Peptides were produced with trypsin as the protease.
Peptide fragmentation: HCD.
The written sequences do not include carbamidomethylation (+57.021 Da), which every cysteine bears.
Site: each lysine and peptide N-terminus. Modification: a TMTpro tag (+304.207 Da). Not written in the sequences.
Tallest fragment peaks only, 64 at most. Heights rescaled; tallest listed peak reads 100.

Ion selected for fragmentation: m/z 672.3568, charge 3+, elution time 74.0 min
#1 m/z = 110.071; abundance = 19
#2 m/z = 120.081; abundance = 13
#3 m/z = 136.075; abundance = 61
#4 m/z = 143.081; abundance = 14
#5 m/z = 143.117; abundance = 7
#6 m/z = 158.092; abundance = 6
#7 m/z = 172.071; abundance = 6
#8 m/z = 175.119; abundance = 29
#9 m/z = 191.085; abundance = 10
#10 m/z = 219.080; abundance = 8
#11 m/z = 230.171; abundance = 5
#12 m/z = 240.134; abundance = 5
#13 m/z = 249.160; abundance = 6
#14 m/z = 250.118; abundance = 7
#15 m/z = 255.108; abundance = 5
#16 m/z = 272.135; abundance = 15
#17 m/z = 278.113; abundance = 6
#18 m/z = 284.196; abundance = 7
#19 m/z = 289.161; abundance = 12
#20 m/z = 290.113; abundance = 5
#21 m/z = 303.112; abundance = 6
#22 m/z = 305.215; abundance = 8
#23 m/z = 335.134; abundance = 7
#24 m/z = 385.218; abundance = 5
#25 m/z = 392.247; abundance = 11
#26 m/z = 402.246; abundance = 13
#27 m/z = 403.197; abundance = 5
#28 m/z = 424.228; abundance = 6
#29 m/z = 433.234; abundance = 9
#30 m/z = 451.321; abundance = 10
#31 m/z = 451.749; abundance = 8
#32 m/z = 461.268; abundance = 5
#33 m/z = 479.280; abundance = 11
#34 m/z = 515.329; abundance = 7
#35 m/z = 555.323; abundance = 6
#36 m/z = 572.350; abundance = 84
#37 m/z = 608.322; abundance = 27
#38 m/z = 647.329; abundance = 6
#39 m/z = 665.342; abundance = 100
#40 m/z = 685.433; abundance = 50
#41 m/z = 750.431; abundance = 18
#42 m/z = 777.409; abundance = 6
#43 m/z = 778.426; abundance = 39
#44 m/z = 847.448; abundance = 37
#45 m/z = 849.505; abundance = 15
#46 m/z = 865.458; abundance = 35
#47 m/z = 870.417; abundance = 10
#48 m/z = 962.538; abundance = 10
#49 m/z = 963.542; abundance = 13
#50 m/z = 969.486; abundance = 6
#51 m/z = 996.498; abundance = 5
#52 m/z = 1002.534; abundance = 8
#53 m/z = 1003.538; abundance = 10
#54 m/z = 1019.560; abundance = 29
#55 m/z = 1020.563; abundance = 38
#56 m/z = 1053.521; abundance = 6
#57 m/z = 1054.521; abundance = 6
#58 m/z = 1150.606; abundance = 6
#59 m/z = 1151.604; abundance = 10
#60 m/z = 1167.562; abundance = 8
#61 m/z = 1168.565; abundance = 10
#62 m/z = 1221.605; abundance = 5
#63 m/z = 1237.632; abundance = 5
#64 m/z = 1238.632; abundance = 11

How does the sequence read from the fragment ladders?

Precursor (3+) at m/z 672.3568: neutral mass 2014.049 Da.

We read the y series from the C-terminus, starting from water plus a proton (19.018):
y1 175.119: +156.101 = R
y2 289.161: +114.042 = N
y3 402.246: +113.085 = L/I
y4 515.329: +113.083 = L/I
y5 572.350: +57.021 = G
y6 685.433: +113.083 = L/I
y8 962.538: +277.105 = a gap that may be N + Y (this step gives no order)
y9 1019.560: +57.022 = G
y10 1150.606: +131.046 = M
y11 1237.632: +87.026 = S
End of the y ladder to MH+: 777.42 = a stretch of undetermined residues

For the b series, read from the N-terminus and start from a proton (1.007):
b1 392.247: +391.240 = S with the terminal +304.21
b2 479.280: +87.033 = S
b3 608.322: +129.042 = E
b4 665.342: +57.020 = G
b5 778.426: +113.084 = L/I
b6 865.458: +87.032 = S
b7 996.498: +131.040 = M
b8 1053.521: +57.023 = G
b9 1167.562: +114.041 = N

From b 1167.562, y 685.433 and the neutral mass: 163.07 = Y

Answer: the peptide is SSEGLSMGNYIGLINR, with calculated mass 2014.048 Da. The masses do not tell L from I, so that choice is not read from the ladders.

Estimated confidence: 0.99
Matched peaks: 175.119 (y1), 289.161 (y2), 402.246 (y3), 515.329 (y4), 572.350 (y5), 685.433 (y6), 962.538 (y8), 1019.560 (y9), 1150.606 (y10), 1237.632 (y11), 392.247 (b1), 479.280 (b2), 608.322 (b3), 665.342 (b4), 778.426 (b5), 865.458 (b6), 996.498 (b7), 1053.521 (b8), 1167.562 (b9), 158.092 (y1-NH3), 272.135 (y2-NH3), 385.218 (y3-NH3), 555.323 (y5-NH3), 1002.534 (y9-NH3), 461.268 (b2-H2O), 647.329 (b4-H2O), 847.448 (b6-H2O), 750.431 (a5), 172.071 (internal GN), 191.085 (internal SM-CO), 219.080 (internal SM), 250.118 (internal NY-CO), 278.113 (internal NY), 284.196 (internal IGL), 303.112 (internal MGN), 335.134 (internal GNY), 136.075 (immonium Y), 305.215 (cleaved tag), 1003.538 (y9-NH3 M+1), 1054.521 (b8 M+1), 1168.565 (b9 M+1)